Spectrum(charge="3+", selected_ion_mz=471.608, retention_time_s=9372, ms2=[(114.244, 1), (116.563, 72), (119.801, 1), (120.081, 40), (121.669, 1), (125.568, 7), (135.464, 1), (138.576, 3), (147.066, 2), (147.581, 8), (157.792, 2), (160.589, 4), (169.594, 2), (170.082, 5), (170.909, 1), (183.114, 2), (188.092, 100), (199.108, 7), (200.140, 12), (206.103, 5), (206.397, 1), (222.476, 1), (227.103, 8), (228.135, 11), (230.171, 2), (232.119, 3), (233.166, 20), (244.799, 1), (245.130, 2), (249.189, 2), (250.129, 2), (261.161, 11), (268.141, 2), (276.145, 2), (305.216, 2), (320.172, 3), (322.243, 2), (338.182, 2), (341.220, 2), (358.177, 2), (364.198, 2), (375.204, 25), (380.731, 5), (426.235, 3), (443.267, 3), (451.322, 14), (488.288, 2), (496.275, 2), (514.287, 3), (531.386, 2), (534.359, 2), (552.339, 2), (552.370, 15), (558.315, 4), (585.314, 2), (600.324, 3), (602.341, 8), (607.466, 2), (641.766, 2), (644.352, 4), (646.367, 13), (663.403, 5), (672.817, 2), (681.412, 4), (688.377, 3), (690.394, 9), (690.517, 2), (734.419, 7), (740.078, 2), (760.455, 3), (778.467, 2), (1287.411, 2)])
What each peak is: 120.081 -> immonium F, 233.166 -> a2, 261.161 -> b2, 305.216 -> whole tag, 341.220 -> INL internal, 358.177 -> b3-NH3, 375.204 -> b3, 380.731 -> y4-H2O++, 451.322 -> y1, 488.288 -> b4, 534.359 -> y2-H2O, 552.370 -> y2, 663.403 -> y3-H2O, 681.412 -> y3, 760.455 -> y4-H2O, 778.467 -> y4
Likeliest peptide: FINLFPETK(tmtpro) (confident, 99%)
PTMs: a TMTpro tag on K9; Calculated mass: 1411.8036 Da; Backbone bonds with an ion: 7 of 8; Protein: AP-2 complex subunit alpha-1 (Ap2a1, P17426); Residues: 548-556; Observed mass: 1411.802 Da

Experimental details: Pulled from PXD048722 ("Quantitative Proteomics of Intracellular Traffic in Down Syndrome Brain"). The sample was sourced from Mus musculus. Cleaved with trypsin. Tandem mass spectra were obtained on Orbitrap Fusion.